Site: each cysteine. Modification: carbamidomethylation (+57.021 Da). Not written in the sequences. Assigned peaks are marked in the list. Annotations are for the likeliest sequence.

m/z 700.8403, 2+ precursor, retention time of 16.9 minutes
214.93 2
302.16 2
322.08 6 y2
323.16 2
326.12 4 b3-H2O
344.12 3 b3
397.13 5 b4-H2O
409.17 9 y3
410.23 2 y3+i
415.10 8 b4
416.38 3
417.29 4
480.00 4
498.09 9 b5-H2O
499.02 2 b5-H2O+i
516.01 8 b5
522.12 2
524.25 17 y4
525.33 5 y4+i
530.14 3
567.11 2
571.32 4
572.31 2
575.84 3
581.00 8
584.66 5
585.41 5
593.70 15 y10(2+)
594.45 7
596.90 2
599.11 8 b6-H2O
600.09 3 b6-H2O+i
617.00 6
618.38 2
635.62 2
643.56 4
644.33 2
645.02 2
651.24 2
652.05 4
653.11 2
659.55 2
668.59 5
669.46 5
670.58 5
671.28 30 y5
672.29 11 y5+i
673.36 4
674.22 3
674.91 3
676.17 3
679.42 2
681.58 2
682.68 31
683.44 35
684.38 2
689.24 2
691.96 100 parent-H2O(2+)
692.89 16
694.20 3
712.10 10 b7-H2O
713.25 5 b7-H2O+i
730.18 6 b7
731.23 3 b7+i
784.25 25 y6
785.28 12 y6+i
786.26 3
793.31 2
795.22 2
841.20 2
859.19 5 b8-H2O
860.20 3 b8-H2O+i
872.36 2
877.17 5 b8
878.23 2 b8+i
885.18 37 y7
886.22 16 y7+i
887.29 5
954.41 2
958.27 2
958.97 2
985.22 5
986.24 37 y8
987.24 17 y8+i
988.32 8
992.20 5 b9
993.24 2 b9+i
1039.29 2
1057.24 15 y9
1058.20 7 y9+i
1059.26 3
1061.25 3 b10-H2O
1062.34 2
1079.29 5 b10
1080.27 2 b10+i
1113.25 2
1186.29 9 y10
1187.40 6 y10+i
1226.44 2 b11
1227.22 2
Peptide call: LTEATTLM[Oxidation]DSFR
Reliability: high
Modifications: oxidation on M8 | Elemental formula: C59H97N15O22S | Calculated mass: 1399.6653 Da | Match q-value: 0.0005 | Measured neutral mass: 1399.666 Da | Order not shown by the fragments: L1-T2

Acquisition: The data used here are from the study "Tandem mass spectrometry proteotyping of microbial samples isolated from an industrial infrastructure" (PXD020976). Digestion of the proteins employed trypsin. Spectra from LTQ Orbitrap. Fragment tolerance: 0.5 m/z.